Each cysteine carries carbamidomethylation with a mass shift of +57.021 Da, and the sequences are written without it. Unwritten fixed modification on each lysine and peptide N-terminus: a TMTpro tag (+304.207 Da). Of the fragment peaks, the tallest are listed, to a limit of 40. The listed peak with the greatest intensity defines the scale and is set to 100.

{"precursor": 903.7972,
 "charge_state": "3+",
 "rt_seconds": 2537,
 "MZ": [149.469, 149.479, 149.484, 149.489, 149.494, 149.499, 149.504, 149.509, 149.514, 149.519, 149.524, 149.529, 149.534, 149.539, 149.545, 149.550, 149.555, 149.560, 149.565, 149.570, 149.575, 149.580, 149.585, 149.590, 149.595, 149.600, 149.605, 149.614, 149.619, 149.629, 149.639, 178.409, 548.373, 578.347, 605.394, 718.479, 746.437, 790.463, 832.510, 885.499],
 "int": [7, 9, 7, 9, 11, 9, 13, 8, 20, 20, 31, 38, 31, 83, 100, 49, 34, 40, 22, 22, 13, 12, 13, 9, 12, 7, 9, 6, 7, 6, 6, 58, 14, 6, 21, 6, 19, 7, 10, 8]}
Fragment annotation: y2+ at 548.373, y3+ at 605.394, y4+ at 718.479, b3+ at 578.347, b5+ at 746.437
Interpretation: VSSPAPM(+15.99)EGGEEEEELLGPK
ID confidence: highly likely
Mods: oxidation on M7
Calculated mass: 2708.3712 Da
Backbone bonds with an ion: 5 of 19
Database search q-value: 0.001
Protein: AT-rich interactive domain-containing protein 1A (ARID1A, O14497)
Order not shown by the fragments: V1-S3, P4-A5, P6-L16, P19-K20

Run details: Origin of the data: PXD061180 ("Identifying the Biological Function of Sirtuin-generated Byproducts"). The sample under study is from Homo sapiens. Experimental condition: strain: HCT116; material: cell lysate; extract: soluble fraction after 48-58 °C heat gradient; multiplexed treatments: water control, O-acetyl-ADP-ribose, ADP-ribose, nicotinamide, NAD, AMP (1 mM each). Peptides were generated by digestion with trypsin. Which instrument and fragmentation? Orbitrap Fusion Lumos and HCD.